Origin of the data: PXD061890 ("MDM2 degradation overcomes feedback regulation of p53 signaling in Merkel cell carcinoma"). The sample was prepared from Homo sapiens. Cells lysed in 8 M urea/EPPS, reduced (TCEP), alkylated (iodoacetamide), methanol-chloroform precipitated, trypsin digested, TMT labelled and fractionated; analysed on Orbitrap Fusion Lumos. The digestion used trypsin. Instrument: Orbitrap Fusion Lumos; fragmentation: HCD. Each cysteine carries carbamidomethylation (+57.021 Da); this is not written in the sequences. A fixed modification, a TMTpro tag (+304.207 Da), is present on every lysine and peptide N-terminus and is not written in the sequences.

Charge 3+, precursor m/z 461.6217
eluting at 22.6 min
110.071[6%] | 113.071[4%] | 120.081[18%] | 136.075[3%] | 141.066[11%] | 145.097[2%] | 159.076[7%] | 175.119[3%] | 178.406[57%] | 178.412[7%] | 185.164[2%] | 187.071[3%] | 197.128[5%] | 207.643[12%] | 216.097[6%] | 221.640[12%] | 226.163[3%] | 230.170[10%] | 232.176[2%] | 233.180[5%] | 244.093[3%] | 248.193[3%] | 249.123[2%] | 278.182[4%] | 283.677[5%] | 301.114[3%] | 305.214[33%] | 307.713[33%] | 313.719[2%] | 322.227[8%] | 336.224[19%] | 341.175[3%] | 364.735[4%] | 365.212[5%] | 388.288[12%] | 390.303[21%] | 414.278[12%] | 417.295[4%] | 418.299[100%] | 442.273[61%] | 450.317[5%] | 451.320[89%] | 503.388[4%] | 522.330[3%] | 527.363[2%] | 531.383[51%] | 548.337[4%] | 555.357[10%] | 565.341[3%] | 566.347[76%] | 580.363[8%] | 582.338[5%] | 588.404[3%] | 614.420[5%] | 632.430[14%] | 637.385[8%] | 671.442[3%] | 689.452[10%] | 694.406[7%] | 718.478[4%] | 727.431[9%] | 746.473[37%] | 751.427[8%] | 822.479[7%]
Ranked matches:
#1 ILTGGADK [0.99]
Modified residues: only the fixed ones
Molecular formula: C49[13C]14H109N11[15N]4O18
Monoisotopic mass: 1381.8426 Da
Precursor mass error: +0.5 ppm
Explained intensity: 58%
Bonds covered: 7 of 7
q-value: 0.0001
Protein match: Pre-mRNA-processing factor 19 (PRPF19, Q9UMS4)
Location: 237-244
Protein's organism: Homo sapiens
Peak identities:
418.299,b1
451.320,y1
566.347,y2
531.383,b2
746.473,b5
305.214,cleaved tag
390.303,a1
632.430,b3
141.066,int. TG-H2O
689.452,b4
751.427,y5
637.385,y3
159.076,int. TG
694.406,y4
216.097,int. TGG
614.420,b3-H2O
283.677,y2²⁺
503.388,a2
548.337,y2-H2O
718.478,a5
671.442,b4-H2O
301.114,int. GGAD
226.163,y1²⁺
244.093,int. GAD
187.071,int. AD